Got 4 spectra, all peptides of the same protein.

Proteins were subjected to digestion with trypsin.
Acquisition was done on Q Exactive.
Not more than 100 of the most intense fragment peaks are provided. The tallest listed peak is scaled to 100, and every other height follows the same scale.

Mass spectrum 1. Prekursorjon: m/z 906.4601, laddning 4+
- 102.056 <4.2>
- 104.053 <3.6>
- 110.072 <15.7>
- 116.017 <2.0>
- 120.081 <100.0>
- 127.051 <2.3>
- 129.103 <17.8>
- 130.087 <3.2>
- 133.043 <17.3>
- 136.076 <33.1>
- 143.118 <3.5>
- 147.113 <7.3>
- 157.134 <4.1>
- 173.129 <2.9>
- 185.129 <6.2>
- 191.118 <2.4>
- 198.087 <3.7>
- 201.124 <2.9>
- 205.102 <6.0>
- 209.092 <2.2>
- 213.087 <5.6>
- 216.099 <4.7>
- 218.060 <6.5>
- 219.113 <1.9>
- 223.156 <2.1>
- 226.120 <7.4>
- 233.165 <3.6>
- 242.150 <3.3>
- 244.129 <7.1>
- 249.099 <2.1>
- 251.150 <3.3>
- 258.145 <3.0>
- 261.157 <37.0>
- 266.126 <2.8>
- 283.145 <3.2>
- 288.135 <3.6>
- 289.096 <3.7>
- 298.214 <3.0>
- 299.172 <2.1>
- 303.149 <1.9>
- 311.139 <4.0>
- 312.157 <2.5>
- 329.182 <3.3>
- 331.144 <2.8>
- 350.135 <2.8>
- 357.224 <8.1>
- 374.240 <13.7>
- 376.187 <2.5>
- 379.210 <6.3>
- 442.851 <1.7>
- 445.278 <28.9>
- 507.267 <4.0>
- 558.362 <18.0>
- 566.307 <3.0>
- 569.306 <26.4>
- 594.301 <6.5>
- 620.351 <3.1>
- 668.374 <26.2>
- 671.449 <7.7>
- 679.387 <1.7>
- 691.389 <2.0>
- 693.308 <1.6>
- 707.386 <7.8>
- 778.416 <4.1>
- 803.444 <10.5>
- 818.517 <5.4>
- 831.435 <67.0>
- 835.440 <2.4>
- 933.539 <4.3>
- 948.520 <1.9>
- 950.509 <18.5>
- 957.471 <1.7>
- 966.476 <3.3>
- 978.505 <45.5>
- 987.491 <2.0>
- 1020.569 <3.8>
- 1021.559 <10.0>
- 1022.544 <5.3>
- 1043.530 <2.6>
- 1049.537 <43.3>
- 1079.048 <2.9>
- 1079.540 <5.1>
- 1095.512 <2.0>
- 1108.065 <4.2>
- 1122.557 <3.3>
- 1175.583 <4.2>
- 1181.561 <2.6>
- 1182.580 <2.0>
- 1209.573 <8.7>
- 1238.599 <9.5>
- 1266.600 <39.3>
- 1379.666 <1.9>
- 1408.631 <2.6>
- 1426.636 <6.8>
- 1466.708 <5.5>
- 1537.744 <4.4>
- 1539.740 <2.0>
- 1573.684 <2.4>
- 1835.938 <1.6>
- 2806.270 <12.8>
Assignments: E immonium 102.056; M immonium 104.053; H immonium 110.072; F immonium 120.081; y1-H2O 129.103; y1-NH3 130.087; C(cam) immonium 133.043; Y immonium 136.076; y1 147.113; internal-AI-CO 157.134; a2 173.129; internal-AI 185.129; internal-FA-CO 191.118; internal-SGA-H2O 198.087; b2 201.124; internal-PD 213.087; internal-SGA 216.099; internal-C[Carbamidomethyl]G 218.060; internal-FA 219.113; internal-HL-CO 223.156; internal-IQ 242.150; y2-NH3 244.129; internal-HL 251.150; internal-GIS 258.145; y2 261.157; internal-QH 266.126; internal-YF-CO 283.145; internal-AC[Carbamidomethyl]G 289.096; internal-IIA 298.214; internal-AIN 299.172; internal-YF 311.139; internal-PDV 312.157; internal-ISGA 329.182; internal-C[Carbamidomethyl]GI 331.144; internal-SDF 350.135; b3 357.224; y3 374.240; internal-DFI 376.187; internal-IQH 379.210; y4 445.278; y5 558.362; y10-H2O(2+) 566.307; b5 569.306; b6 668.374; y6 671.449; a7 803.444; y7 818.517; b7 831.435; y8 933.539; a8 950.509; b8 978.505; y9 1020.569; b19(2+) 1043.530; b9 1049.537; b20(2+) 1079.048; y21(2+) 1122.557; b10 1209.573; a11 1238.599; b11 1266.600; b12 1379.666; b13 1466.708; y14 1537.744; b17 1835.938
First choice: TVRPDVYFAC[Carbamidomethyl]GISGAIQHLAGMEESDFIIAINK (high)

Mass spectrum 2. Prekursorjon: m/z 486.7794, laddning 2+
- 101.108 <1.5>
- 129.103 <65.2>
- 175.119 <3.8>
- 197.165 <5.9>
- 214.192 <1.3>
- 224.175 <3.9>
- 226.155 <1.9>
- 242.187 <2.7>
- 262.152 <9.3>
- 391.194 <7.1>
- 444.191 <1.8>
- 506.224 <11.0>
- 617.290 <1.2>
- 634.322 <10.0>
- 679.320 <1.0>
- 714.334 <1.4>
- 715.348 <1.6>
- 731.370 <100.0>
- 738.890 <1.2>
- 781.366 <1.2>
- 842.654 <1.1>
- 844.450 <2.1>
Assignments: a1 101.108; y1 175.119; a2 214.192; b2-H2O 224.175; internal-PK 226.155; b2 242.187; y2 262.152; y3 391.194; y4 506.224; y5-NH3 617.290; y5 634.322; y6-NH3 714.334; y6 731.370; y7 844.450
First choice: KLPKDESR (high)

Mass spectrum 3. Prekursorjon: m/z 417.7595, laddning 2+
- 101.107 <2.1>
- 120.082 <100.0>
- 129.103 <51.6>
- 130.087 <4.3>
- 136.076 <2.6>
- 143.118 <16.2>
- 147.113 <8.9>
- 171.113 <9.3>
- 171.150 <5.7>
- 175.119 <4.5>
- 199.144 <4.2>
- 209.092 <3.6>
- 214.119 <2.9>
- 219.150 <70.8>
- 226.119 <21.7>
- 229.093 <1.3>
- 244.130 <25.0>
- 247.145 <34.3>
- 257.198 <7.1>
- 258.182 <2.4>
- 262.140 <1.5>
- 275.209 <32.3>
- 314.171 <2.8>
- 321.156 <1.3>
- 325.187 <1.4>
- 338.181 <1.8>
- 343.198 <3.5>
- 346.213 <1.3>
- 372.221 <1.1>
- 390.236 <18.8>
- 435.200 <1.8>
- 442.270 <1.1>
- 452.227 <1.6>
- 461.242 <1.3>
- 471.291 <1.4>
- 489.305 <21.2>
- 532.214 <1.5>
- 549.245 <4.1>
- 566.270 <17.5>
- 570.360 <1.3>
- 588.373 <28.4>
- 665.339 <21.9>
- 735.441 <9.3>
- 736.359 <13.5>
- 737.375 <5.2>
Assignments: K immonium 101.107; F immonium 120.082; y1-H2O 129.103; y1-NH3 130.087; y1 147.113; internal-VV-CO 171.150; internal-VV 199.144; a2 219.150; internal-DK 244.130; b2 247.145; y2-H2O 257.198; y2-NH3 258.182; y2 275.209; internal-VVD 314.171; internal-VDK 343.198; b3 346.213; y3-H2O 372.221; y3 390.236; internal-VVDK 442.270; internal-FVVD 461.242; y4-H2O 471.291; y4 489.305; y5-H2O 570.360; y5 588.373; y6 735.441
First choice: VFVVDKK (high)

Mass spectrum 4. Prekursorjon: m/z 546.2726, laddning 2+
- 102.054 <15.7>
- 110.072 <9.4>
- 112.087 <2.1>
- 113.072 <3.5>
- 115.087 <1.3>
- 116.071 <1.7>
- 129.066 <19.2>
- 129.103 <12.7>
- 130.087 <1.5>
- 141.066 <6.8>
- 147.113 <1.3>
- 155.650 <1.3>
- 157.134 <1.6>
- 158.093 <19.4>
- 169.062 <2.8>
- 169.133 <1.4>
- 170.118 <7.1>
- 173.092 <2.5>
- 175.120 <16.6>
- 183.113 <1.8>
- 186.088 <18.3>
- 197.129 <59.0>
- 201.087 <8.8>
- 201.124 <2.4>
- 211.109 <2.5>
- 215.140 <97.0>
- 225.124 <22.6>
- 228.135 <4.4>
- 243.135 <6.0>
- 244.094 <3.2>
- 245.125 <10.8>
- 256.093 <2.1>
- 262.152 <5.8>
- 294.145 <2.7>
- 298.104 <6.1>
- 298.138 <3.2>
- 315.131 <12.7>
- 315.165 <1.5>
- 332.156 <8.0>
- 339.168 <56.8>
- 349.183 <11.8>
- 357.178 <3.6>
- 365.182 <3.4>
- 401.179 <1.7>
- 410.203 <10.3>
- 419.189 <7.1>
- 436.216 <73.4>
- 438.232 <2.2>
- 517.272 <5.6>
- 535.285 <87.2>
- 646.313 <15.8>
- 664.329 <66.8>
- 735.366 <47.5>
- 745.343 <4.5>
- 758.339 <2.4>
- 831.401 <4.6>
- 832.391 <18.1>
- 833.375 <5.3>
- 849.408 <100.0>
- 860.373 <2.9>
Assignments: a1 102.054; R-NH3 immonium 112.087; y1-NH3 158.093; internal-AE-CO 173.092; y1 175.120; internal-NA 186.088; internal-AE 201.087; a2 215.140; b2-H2O 225.124; internal-IN 228.135; b2 243.135; y2-NH3 245.125; y2 262.152; internal-NAE 315.131; y3-NH3 332.156; b3-H2O 339.168; y3 349.183; b3 357.178; b4-H2O 410.203; y4-NH3 419.189; y4 436.216; y5-H2O 517.272; y5 535.285; y6-H2O 646.313; y6 664.329; y7 735.366; y8-H2O 831.401; y8 849.408
First choice: EINAEVSSSR (high)

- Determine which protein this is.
  Electron transfer flavoprotein subunit alpha (etfA, A0A0B7GWC8, Treponema phagedenis).

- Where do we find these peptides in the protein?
  VFVVDKK (66-72), KLPKDESR (170-177), EINAEVSSSR (238-247), TVRPDVYFACGISGAIQHLAGMEESDFIIAINK (267-299).

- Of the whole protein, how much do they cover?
  17% of the protein: 58 of 335 residues.